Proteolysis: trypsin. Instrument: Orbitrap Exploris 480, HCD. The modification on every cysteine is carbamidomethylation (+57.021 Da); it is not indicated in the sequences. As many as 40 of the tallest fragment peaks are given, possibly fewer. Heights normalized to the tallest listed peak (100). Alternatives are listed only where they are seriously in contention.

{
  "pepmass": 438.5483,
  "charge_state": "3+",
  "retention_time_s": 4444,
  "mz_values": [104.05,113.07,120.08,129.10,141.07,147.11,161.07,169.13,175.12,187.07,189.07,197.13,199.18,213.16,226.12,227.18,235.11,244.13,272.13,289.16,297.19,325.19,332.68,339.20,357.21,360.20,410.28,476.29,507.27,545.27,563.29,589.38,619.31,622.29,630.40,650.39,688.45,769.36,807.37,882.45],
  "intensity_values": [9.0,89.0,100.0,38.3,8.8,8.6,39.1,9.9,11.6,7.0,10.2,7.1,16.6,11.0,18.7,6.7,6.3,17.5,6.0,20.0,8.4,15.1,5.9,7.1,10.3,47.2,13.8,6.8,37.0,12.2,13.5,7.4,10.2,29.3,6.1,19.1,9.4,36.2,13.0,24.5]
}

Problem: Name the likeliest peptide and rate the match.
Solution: {"GMDKLFDFANR": "99%"}

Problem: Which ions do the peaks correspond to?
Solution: 104.05 = imm(M), 120.08 = imm(F), 161.07 = a2, 175.12 = y1, 189.07 = b2, 244.13 = internal DK, 272.13 = y2-NH3, 289.16 = y2, 357.21 = internal DKL, 360.20 = y3, 507.27 = y4, 545.27 = b5, 563.29 = y9^2, 622.29 = y5, 769.36 = y6, 807.37 = b7, 882.45 = y7